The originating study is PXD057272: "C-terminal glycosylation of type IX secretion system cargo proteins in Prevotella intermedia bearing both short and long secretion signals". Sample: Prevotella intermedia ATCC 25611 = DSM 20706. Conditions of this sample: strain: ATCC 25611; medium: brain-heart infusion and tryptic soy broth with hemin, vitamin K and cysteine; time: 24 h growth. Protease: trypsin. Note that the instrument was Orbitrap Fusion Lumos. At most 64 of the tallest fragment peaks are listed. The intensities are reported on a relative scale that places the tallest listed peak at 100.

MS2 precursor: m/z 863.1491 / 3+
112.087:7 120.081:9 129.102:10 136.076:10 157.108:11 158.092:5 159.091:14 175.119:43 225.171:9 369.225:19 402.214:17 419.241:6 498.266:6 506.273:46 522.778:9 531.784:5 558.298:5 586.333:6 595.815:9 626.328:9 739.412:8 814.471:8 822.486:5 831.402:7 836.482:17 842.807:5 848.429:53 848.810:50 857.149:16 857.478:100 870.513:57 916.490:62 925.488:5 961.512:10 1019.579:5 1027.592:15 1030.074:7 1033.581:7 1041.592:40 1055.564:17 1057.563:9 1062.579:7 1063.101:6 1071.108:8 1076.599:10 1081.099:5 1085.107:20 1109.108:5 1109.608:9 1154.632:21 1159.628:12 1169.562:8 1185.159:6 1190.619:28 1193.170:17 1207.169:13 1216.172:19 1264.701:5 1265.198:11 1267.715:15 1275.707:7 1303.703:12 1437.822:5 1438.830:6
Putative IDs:
1. RITGTGFDLTAGIIVRPALESPFR - 99%
Modifications: none | Molecular formula: C117H191N33O33 | Explained intensity: 74% | Backbone bonds with an ion: 14 of 23 | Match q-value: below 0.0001 | Neutral mass: 2586.425 Da | Order taken from the database: G4-T5, F7-D8, A11-G12, I14-R16, P17-E20, P22-F23
What each peak is:
m/z 112.09: immonium R-17
m/z 120.08: immonium F
m/z 157.11: y1-18
m/z 158.09: y1-17
m/z 175.12: y1
m/z 402.21: y3-17
m/z 419.24: y3
m/z 506.27: y4
m/z 522.78: b10-18^2
m/z 531.78: b10^2
m/z 558.30: b11-18^2
m/z 586.33: b6
m/z 595.82: b12^2
m/z 831.40: b8-17
m/z 836.48: b16^2
m/z 848.43: b8
m/z 857.15: precursor-18^3
m/z 857.48: precursor-17^3
m/z 870.51: y16^2
m/z 916.49: y8
m/z 961.51: b9
m/z 1030.07: y19^2
m/z 1041.59: b20^2
m/z 1055.56: y9-17
m/z 1076.60: b21-17^2
m/z 1085.11: b21^2
m/z 1109.11: y21^2
m/z 1109.61: y21^2 M+1
m/z 1154.63: y10-17
m/z 1159.63: y22^2
m/z 1190.62: b12
m/z 1207.17: b23^2
m/z 1216.17: y23^2
m/z 1267.72: y11-17
m/z 1275.71: a13
m/z 1303.70: b13
m/z 1437.82: y13-17
m/z 1438.83: y13-17 M+1